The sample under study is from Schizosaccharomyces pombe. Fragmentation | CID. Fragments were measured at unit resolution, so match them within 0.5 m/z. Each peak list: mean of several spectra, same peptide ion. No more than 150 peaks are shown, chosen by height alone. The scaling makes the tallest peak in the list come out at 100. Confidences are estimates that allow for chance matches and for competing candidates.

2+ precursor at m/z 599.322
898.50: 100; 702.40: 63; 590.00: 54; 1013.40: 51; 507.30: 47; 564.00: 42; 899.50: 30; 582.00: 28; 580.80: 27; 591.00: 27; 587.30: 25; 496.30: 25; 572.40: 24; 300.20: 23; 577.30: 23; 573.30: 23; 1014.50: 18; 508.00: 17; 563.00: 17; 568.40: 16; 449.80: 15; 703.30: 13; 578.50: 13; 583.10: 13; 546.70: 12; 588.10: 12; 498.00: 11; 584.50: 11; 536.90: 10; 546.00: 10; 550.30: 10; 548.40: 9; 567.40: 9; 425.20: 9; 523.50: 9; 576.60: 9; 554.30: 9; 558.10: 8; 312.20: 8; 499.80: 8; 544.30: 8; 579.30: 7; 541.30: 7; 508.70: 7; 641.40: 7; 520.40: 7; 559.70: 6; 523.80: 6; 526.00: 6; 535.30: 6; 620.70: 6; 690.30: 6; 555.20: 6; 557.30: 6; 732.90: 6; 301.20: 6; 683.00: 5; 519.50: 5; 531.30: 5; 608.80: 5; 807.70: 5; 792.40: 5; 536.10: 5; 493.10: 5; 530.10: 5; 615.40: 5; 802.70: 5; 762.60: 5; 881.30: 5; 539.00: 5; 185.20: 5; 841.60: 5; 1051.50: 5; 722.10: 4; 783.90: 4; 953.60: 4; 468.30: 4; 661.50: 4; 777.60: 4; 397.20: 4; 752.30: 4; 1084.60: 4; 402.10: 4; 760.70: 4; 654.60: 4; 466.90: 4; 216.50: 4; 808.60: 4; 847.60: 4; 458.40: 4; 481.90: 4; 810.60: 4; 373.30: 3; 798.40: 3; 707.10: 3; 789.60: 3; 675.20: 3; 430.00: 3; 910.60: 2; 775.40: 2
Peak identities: 702.40 -> y6 | 898.50 -> y8 +PV | 449.80 -> y8^2 | 1013.40 -> y9 +D | 507.30 -> y9^2 | 1084.60 -> y10 +A | 185.20 -> b2 +LA | 300.20 -> b3 +D | 397.20 -> b4 +P | 496.30 -> b5 +V | 1051.50 -> b10 | 587.30 -> y5-18 | 468.30 -> a5 | 590.00 -> precursor-18^2 | 703.30 -> y6 M+1 | 899.50 -> y8 M+1 | 1014.50 -> y9 M+1
Likeliest peptide: LADPVPTIEDK, probability 0.99
Theoretical neutral mass: 1196.6289 Da
Bonds covered: 6 of 10
Residues whose order the peaks leave open: P6-D10